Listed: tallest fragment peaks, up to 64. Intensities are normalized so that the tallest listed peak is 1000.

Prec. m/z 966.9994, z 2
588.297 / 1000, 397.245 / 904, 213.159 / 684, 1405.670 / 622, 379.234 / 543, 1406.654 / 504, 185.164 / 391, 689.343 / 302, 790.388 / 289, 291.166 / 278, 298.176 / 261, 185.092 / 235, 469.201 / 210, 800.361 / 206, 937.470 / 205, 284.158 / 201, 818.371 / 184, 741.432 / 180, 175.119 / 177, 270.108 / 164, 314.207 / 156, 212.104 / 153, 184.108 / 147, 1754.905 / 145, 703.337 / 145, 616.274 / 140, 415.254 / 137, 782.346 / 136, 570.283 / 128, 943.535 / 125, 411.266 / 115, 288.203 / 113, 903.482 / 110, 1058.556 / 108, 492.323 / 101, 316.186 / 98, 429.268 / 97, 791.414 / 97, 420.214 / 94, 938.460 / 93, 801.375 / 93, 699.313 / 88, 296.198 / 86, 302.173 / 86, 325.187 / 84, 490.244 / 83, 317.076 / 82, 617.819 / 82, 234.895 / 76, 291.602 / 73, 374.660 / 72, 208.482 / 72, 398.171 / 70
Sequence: IVTTIPGDQAFTTPAESK(cam) - 70%
Identified fragments:
m/z 588.297: y5
m/z 397.245: b4-H2O
m/z 213.159: b2
m/z 1405.670: y13
m/z 185.164: a2
m/z 689.343: y6
m/z 790.388: y7
m/z 291.166: y2
m/z 298.176: int TTI-H2O
m/z 469.201: int PGDQA
m/z 937.470: y8
m/z 284.158: int VTT-H2O
m/z 270.108: int PGD
m/z 314.207: b3
m/z 703.337: y13++
m/z 616.274: int PGDQAF
m/z 415.254: b4
m/z 570.283: y5-H2O
m/z 316.186: int TTI
m/z 420.214: y3
m/z 296.198: b3-H2O
m/z 302.173: int VTT

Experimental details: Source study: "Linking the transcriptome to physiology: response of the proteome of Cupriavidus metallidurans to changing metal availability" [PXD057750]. Taxonomy: Cupriavidus metallidurans CH34. The sample: medium: Tris-buffered mineral salt medium with sodium gluconate. The protein sample was treated with trypsin for digestion. Fragmentation: HCD; instrument: Orbitrap Exploris 480.